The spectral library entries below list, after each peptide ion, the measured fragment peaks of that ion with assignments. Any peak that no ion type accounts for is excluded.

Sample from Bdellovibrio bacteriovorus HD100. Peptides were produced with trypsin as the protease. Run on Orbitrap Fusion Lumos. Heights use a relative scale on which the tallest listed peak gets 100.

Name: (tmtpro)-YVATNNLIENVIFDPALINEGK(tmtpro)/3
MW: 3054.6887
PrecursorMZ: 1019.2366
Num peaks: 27
169.10 15 internal PA
282.18 31 internal PAL
343.16 19 internal ENV
468.28 23 b1
470.26 18 internal NLIE
475.26 21 internal VIFD
508.34 70 y2
567.34 35 b2
573.34 29 y8 2+
637.38 29 y3
638.38 50 b3
734.40 13 y4-NH3
739.43 34 b4
751.43 92 y4
853.47 34 b5
864.51 50 y5
967.51 91 b6
977.59 17 y6
1080.60 100 b7
1145.68 91 y8
1193.68 33 b8
1260.71 29 y9
1322.73 18 b9
1407.78 36 y10
1436.77 17 b10
1520.86 27 y11
1535.84 13 b11
ID confidence: 99%

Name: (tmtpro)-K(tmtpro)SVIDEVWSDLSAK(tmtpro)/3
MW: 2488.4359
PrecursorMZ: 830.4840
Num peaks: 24
305.21 7 intact tag
369.26 7 b1 2+
412.78 9 b2 2+
451.32 37 y1
462.31 14 b3 2+
518.85 15 b4 2+
522.36 27 y2
576.37 51 b5 2+
609.39 52 y3
640.89 100 b6 2+
690.42 68 b7 2+
722.47 23 y4
783.46 12 b8 2+
826.97 6 b9 2+
827.48 7 b9 2+ 13C
837.50 16 y5
884.49 32 b10 2+
924.53 32 y6
941.04 5 b11 2+
941.53 7 b11 2+ 13C
1110.61 22 y7
1151.72 6 b5
1280.77 9 b6
1379.84 5 b7
ID confidence: 99%

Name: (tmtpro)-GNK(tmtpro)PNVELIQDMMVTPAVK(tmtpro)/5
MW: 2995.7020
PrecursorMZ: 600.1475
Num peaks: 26
141.10 6 internal PA-CO
169.10 8 internal PA
212.10 7 internal PN
244.09 10 internal QD
305.21 4 intact tag
357.18 7 internal IQD
359.74 26 y4 2+
375.13 7 internal QDM
378.11 5 internal DMM
410.27 5 y5 2+
451.32 52 y1
454.79 86 b3 2+
525.32 3 y7 2+
550.39 40 y2
560.34 55 b5 2+
609.87 27 b6 2+
621.42 19 y3
665.88 4 b7-NH3 2+
674.40 100 b7 2+
718.48 48 y4
730.94 63 b8 2+
787.48 21 b9 2+
819.52 10 y5
900.51 4 b11-NH3 2+
909.02 27 b11 2+
974.54 6 b12 2+
ID confidence: 99%